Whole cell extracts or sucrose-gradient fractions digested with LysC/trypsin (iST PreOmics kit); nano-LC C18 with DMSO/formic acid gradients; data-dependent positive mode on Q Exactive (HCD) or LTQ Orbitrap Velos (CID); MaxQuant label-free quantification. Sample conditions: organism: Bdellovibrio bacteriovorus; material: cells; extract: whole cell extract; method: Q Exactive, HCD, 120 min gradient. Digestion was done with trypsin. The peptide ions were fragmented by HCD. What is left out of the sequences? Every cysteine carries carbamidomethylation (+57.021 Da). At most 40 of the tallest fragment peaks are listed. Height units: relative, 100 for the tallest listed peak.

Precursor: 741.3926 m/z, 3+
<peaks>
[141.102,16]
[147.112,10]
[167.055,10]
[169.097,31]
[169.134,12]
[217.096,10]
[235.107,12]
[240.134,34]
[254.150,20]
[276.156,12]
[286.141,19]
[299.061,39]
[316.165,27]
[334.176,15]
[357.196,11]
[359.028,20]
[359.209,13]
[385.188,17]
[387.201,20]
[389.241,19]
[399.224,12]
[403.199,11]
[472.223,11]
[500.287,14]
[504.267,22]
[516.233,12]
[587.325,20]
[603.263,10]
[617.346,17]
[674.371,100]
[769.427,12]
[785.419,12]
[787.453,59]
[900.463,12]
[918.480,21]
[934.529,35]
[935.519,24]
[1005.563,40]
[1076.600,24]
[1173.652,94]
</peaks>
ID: FSVLSPVGMMPAAFLGLDLEK
Probability: 0.99
Could also be: none
Modified residues: none
Chemical formula: C103H164N22O28S2
Calculated mass: 2221.1527 Da
Cleavages seen: 14 of 20
Residues the ladder does not order: F1-S2, L4-M9
What each peak is:
147.112  y1
276.156  y2
389.241  y3
504.267  y4
617.346  y5
674.371  y6
787.453  y7
934.529  y8
1005.563  y9
1076.600  y10
1173.652  y11
587.325  y11 2+
235.107  b2
334.176  b3
918.480  b9
217.096  b2-H2O
316.165  b3-H2O
769.427  b8-H2O
900.463  b9-H2O
141.102  PA-CO internal
169.097  PA internal
240.134  PAA internal
254.150  PVG internal
286.141  GLD internal
385.188  PVGM internal
387.201  PAAF internal
399.224  LGLD internal
500.287  PAAFL internal
516.233  PVGMM internal